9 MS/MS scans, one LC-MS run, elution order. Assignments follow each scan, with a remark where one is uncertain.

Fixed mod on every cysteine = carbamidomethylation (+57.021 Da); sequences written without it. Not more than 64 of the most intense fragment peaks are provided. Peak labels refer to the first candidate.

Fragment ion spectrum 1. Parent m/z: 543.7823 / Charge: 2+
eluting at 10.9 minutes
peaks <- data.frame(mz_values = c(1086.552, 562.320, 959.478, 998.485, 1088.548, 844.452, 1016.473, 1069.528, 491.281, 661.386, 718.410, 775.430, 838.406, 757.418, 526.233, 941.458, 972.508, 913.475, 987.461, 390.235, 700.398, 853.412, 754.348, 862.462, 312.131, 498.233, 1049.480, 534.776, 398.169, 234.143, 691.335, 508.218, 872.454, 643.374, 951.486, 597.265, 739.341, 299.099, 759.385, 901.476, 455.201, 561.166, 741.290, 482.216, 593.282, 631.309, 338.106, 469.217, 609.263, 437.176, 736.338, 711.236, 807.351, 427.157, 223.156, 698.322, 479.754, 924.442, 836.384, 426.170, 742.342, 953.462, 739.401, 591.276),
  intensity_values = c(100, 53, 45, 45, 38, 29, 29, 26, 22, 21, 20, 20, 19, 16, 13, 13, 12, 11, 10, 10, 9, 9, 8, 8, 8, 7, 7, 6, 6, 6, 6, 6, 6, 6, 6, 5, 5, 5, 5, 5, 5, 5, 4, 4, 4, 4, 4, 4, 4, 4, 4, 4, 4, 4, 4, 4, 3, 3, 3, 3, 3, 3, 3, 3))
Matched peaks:
* 234.143 = y2
* 312.131 = b4
* 390.235 = y4
* 426.170 = b6
* 479.754 = y11^2+
* 491.281 = y5
* 508.218 = b7-17
* 534.776 = prec-18^2+
* 562.320 = y6
* 643.374 = y7-18
* 661.386 = y7
* 700.398 = y8-18
* 718.410 = y8
* 736.338 = b10-18
* 754.348 = b10
* 757.418 = y9-18
* 775.430 = y9
* 836.384 = b11-17
* 844.452 = y10
* 853.412 = b11
* 941.458 = y11-17
* 998.485 = y12-17
* 1086.552 = prec
Possible sequences:
1. AGNS(-18.01)GGVATGVSK (confidence 0.85)
Monoisotopic mass: 1085.5465 Da
Source protein: Susd and RagB outer membrane lipoprotein (SAMN05444388_10227, A0A1M5IBB6)
Order not shown by the fragments: A1-G2, S12-K13

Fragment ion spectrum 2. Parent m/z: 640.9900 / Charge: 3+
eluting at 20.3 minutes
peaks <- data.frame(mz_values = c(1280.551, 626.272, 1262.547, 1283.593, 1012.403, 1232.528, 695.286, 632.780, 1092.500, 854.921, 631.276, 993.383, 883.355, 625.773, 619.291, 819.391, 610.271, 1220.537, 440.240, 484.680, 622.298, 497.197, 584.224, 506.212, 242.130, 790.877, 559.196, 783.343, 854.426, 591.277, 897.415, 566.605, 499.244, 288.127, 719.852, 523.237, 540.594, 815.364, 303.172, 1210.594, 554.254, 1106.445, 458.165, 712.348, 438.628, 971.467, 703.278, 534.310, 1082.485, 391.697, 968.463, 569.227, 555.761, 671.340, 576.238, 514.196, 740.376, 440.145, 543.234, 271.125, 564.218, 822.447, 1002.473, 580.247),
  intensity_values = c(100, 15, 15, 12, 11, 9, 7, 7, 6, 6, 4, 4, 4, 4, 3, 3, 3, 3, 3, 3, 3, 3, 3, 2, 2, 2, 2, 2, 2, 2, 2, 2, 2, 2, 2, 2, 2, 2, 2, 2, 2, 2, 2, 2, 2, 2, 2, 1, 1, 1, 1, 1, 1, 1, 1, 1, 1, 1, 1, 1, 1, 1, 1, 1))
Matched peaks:
* 303.172 = y3
* 391.697 = y7^2+
* 440.240 = y4
* 719.852 = y13^2+
* 790.877 = y15^2+
* 819.391 = y16^2+
* 854.921 = y17^2+
* 897.415 = y8
* 968.463 = y9
* 1210.594 = y11
Possible sequences:
1. VIAGAANNQ(+0.98)LADENVHGAR (confidence 0.45)
2. VIAGAANN(+0.98)QLADENVHGAR (confidence 0.20)
3. VIAGAAN(+0.98)NQLADENVHGAR (confidence 0.20)
Positional isomers that this scan does not fully resolve.

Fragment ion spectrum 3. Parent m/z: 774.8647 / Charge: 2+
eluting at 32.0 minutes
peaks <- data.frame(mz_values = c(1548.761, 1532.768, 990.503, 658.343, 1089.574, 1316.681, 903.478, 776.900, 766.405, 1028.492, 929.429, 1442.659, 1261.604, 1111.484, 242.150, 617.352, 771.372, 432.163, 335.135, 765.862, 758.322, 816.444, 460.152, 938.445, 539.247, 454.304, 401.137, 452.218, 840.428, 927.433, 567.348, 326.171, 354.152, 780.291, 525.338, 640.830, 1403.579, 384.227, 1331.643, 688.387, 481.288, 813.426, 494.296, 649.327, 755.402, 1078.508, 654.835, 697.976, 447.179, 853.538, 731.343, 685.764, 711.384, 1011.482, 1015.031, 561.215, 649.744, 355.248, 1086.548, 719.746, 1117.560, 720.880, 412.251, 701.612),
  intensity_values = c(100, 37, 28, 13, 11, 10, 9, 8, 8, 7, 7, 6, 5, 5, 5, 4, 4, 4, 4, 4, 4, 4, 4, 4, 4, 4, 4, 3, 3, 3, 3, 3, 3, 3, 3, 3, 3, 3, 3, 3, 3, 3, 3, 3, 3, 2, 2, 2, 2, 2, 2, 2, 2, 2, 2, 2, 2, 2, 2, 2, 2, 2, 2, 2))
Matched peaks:
* 460.152 = b4
* 617.352 = y5
* 688.387 = y6
* 765.862 = prec-18^2+
* 816.444 = y7
* 903.478 = y8
* 990.503 = y9
* 1089.574 = y10
* 1331.643 = y12
Possible sequences:
1. GCP(+15.99)EVSSQALEDLK (confidence 0.30)

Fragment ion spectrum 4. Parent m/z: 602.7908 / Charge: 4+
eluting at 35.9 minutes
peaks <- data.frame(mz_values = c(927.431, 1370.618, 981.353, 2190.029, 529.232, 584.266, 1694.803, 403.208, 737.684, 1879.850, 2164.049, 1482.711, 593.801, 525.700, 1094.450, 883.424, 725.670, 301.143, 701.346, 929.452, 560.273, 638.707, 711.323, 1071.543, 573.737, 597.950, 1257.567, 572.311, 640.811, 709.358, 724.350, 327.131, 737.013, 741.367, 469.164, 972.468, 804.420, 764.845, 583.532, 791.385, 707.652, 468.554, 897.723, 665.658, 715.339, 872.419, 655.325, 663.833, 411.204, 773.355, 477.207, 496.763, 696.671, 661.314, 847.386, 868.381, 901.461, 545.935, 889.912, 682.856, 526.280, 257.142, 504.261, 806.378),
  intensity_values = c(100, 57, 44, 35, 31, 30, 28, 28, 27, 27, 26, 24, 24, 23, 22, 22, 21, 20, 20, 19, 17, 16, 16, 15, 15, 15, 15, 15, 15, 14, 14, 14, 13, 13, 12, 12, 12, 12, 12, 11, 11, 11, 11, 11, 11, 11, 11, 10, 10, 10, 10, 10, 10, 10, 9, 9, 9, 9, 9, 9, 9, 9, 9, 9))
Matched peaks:
* 403.208 = y4
* 504.261 = y5
* 707.652 = y19^3+
* 741.367 = b13^2+
* 927.431 = y9
* 2190.029 = y20-18
Possible sequences:
1. SLSELKNESTIIIPNDPTNGGR with an iron(III) ion in place of three protons (+52.911 Da) (unlocalised) (confidence 0.30)

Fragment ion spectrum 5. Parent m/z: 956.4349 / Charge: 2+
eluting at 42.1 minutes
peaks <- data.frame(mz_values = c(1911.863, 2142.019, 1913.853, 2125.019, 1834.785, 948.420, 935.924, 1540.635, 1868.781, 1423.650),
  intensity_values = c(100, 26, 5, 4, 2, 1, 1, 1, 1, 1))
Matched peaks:
* 1540.635 = b12
* 1911.863 = prec
Possible sequences:
1. YNVEFMTQIYNDQPK with a sodium ion in place of a proton (+21.982 Da) (unlocalised) (confidence 0.30)

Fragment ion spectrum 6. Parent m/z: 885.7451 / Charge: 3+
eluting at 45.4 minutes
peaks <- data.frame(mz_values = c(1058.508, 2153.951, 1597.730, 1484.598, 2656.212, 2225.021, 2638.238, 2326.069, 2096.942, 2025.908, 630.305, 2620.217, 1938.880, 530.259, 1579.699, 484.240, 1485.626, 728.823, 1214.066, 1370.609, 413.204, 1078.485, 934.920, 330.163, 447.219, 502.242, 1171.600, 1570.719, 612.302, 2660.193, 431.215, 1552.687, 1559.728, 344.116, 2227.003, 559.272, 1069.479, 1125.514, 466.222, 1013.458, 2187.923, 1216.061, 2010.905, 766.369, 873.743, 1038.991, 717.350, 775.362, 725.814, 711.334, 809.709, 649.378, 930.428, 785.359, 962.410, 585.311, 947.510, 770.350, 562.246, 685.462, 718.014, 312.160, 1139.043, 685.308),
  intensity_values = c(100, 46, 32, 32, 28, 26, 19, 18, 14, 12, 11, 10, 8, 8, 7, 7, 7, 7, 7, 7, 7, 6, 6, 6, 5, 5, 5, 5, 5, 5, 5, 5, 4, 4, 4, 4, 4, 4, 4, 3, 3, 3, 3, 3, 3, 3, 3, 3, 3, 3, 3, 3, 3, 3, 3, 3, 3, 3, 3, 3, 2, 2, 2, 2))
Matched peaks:
* 312.160 = b3-18
* 330.163 = b3
* 413.204 = b4-18
* 431.215 = b4
* 447.219 = y4
* 484.240 = b5-18
* 502.242 = b5
* 559.272 = b6
* 562.246 = y5
* 612.302 = b7-18
* 630.305 = b7
* 717.350 = b8
* 775.362 = y7
* 809.709 = y24^3+
* 1013.458 = y19^2+
* 1058.508 = y10
* 1125.514 = b12
* 1171.600 = y11
* 1214.066 = y24^2+
* 1370.609 = b14
* 1579.699 = b16-18
* 1597.730 = b16
* 1938.880 = y18
* 2025.908 = y19
* 2096.942 = y20
* 2153.951 = y21
* 2225.021 = y22
* 2326.069 = y23
Possible sequences:
1. DLTTAGASASDIMNNIPSVNVDQDGK + a sodium ion in place of a proton (+21.982 Da) (site open) (confidence 0.90)

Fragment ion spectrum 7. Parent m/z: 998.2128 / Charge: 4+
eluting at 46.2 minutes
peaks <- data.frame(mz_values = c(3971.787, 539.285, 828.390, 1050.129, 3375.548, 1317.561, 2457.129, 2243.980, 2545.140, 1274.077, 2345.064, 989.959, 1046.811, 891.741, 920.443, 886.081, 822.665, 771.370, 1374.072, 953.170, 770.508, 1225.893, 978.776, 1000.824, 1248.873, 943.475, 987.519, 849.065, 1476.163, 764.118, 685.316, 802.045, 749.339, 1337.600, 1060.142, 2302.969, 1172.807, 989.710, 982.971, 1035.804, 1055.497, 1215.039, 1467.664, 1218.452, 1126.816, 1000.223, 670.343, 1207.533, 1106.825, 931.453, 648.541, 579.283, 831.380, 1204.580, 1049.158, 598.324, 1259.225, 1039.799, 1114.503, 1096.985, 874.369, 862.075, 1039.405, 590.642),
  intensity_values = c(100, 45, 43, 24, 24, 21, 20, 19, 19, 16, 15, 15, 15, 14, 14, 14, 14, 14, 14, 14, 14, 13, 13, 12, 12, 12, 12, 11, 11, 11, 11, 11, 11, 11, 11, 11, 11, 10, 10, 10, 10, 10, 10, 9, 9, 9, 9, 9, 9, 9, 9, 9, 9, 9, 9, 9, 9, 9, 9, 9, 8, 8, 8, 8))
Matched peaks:
* 539.285 = y4
* 771.370 = y6
* 828.390 = y7
* 2243.980 = b22
* 2345.064 = b23
* 2545.140 = b25
Possible sequences:
1. ITTTSIEQVTGVQNGTSESNASTLSGANFDLGTMYQTK, carrying a calcium ion in place of two protons (+37.947 Da) at an undetermined site (confidence 0.40)

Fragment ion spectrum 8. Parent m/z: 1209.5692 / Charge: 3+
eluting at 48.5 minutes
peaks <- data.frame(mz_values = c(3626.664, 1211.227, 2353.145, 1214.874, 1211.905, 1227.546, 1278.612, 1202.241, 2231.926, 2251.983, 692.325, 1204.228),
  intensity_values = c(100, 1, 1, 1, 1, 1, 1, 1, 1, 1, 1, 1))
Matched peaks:
* 2251.983 = b21
* 3626.664 = prec
Possible sequences:
1. TAAAYVDPNFPENNSDPVNNVTVAWDAAATNEVK and a sodium ion in place of a proton (+21.982 Da), position not fixed by the fragments (confidence 0.40)

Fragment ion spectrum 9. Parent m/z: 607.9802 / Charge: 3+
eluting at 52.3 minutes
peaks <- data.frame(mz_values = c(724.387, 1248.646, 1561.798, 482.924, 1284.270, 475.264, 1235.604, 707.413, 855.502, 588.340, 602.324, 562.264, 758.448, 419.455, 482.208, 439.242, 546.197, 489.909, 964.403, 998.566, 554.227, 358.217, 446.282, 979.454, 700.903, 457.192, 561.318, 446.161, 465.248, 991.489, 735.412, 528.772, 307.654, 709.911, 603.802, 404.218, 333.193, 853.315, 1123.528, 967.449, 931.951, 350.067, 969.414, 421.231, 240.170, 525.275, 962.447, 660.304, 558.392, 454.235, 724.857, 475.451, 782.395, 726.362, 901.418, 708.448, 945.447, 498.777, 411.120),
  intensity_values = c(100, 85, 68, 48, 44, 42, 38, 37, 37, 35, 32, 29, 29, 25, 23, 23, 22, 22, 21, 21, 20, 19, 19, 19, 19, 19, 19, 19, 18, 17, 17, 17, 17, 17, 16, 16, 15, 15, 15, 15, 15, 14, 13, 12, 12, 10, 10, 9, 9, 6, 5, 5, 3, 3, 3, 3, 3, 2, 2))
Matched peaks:
* 333.193 = y3
* 404.218 = y4
* 475.264 = y5
* 482.924 = y14^3+
* 588.340 = y6
* 758.448 = y8
* 855.502 = y9
* 967.449 = b8
* 1248.646 = y12
* 1561.798 = y15
Possible sequences:
1. FLDPTEEIPGLIAAGTR with a sodium ion in place of a proton (+21.982 Da) (unlocalised) (confidence 0.90)
Source protein: TonB-linked outer membrane protein, SusC/RagA family (SAMN05444388_102376, A0A1M5J463)

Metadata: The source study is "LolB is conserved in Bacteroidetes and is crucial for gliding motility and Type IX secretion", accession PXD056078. Sample from Flavobacterium johnsoniae. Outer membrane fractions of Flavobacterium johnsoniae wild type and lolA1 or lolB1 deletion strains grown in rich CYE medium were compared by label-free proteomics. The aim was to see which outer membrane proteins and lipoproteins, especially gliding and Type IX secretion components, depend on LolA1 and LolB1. Membranes pelleted by ultracentrifugation, inner membrane solubilized with N-lauroylsarcosine; FASP trypsin digestion; nanoElute2 60 min gradient, C18 25 cm column; timsTOF Pro PASEF; PEAKS label-free quantification. Protease used: trypsin. Acquisition was done on timsTOF Pro.